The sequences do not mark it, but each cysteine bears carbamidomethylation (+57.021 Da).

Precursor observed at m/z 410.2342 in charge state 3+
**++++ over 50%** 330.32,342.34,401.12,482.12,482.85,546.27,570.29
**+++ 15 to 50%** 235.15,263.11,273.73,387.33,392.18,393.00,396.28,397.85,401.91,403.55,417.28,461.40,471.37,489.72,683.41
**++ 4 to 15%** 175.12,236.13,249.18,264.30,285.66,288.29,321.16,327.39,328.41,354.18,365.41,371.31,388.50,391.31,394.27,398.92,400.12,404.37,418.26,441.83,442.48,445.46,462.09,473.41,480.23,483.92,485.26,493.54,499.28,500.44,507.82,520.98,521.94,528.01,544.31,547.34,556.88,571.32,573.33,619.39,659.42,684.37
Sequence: KVVDGALEELR
Match confidence: near certain
Mods: none
Precursor mass error: -1.2 ppm
Bonds covered: 8 of 10
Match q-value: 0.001
Measured neutral mass: 1227.681 Da
Matched peaks: y(1) (175.12), y(2) (288.29), y(3) (417.28), y(4) (546.27), y(4)++ (273.73), y(5) (659.42), y(5)++ (330.32), y(7)++ (394.27), b(3) (327.39), b(5) (499.28), b(6) (570.29), b(6)++ (285.66), b(7) (683.41), b(7)++ (342.34), b(9)++ (471.37), b(10)++ (528.01), b(8)-H2O++ (397.85), y(3) isotope (418.26), y(4) isotope (547.34), b(6) isotope (571.32), b(7) isotope (684.37)

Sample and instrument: Sample from Magallana gigas. Sample conditions: material: gill mitochondria; extract: phosphoprotein-enriched mitochondrial proteins. Digestion was done with trypsin. Low-resolution MS/MS; allow 0.5 m/z on fragment masses.